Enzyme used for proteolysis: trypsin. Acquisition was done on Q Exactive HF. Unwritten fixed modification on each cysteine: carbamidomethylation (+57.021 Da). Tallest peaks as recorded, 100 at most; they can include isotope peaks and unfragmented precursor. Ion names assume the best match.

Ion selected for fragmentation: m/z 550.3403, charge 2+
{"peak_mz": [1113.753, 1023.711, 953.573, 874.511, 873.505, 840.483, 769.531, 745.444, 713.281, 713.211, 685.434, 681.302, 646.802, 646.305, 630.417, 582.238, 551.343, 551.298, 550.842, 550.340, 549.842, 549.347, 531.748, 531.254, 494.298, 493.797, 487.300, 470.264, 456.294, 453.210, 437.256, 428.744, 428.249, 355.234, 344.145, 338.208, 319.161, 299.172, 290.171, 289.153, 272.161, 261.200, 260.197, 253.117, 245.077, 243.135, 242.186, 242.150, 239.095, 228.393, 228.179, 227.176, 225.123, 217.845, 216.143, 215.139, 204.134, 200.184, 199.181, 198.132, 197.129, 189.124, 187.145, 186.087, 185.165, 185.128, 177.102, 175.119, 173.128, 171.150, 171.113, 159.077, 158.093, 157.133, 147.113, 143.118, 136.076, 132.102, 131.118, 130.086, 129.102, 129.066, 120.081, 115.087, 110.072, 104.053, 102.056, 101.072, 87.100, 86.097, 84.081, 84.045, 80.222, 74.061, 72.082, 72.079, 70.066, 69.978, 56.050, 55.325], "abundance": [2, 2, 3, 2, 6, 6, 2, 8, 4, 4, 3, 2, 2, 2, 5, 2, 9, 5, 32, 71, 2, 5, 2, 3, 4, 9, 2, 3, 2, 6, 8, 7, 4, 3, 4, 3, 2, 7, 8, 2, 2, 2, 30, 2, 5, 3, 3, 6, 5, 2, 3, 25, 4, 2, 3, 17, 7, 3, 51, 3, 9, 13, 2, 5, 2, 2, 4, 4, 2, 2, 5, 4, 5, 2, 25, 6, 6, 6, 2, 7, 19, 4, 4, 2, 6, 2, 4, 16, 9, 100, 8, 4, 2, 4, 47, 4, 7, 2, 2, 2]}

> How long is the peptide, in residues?
Number of residues: 9.

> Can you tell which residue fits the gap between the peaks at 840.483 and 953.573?
Difference 113.090, in line with leucine or isoleucine (L/I) (residue mass 113.084).

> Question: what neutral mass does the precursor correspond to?
It comes to 1098.666 Da, via (m/z − 1.00728) × 2.

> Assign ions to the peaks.
immonium L/I 86.097, prec^2 550.340, a2 199.181, prec^2 iso1 550.842, y2 260.197, y1 147.113, b2 227.176, y1-H2O 129.102, internal LE-CO 215.139, immonium Q 101.072, y8^2 493.797, immonium L/I iso1 87.100, prec^2 iso2 551.343, y7^2 437.256, immonium K-NH3 84.081, y6 745.444, y1-NH3 130.086, y7-NH3^2 428.744, internal LQ 242.150, b7 840.483, y7 873.505, y5 630.417, y7-H2O^2 428.249, immonium E-H2O 84.045, internal LE-H2O 225.123, immonium E 102.056, y8^2 iso1 494.298, b2 iso1 228.179, internal LE 243.135, b3 355.234, internal LE-CO iso1 216.143, a2 iso1 200.184, b8 953.573, b4 470.264, b3-NH3 338.208, y2-H2O 242.186, y2 iso1 261.200, y7 iso1 874.511

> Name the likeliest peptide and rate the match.
ILQDKLEIK
Certainty: 0.99